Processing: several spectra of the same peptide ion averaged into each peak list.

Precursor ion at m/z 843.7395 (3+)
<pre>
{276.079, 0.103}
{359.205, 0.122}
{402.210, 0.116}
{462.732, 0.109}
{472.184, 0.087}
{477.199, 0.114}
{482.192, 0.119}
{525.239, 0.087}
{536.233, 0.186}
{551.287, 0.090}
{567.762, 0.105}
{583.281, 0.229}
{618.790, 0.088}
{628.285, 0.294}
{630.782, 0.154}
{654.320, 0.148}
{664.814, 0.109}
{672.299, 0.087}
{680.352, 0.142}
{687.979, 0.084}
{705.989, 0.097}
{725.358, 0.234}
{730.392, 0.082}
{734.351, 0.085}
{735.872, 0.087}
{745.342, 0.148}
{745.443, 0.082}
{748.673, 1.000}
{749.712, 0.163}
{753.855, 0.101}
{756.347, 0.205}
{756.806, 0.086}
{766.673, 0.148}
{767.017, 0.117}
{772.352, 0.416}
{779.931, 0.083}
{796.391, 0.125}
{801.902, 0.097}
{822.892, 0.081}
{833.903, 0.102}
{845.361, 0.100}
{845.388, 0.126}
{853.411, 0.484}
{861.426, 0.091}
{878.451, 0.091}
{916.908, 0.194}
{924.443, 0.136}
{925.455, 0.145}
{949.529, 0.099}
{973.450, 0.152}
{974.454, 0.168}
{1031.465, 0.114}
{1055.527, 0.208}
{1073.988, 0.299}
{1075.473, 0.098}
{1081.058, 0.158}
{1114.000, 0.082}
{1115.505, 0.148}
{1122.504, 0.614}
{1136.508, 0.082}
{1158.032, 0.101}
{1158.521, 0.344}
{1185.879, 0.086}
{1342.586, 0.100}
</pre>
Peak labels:
748.673 y22^3+
1122.504 y22^2+
853.411 y9
772.352 y23^3+
1073.988 y21^2+
628.285 y13^2+
725.358 y7
583.281 y5
1055.527 y11
916.908 y18^2+
973.450 y19^2+
654.320 y6
745.342 y15^2+
925.455 y10 isotope
680.352 b7-17
924.443 y10
796.391 y8
359.205 y3
462.732 y10^2+
1158.032 y23^2+
1342.586 y14
801.902 y16^2+
1114.000 y22-17^2+
Potential peptides: {"TLAPSNLDDLFSAEMAGAAASHSPR": "very strong"}
Modified residues: none; Formula: C107H169N31O38S; Calculated monoisotopic mass: 2528.1966 Da; Backbone bonds with an ion: 17 of 24

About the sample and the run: The sample was sourced from Zea mays. Peptides were fragmented with CID.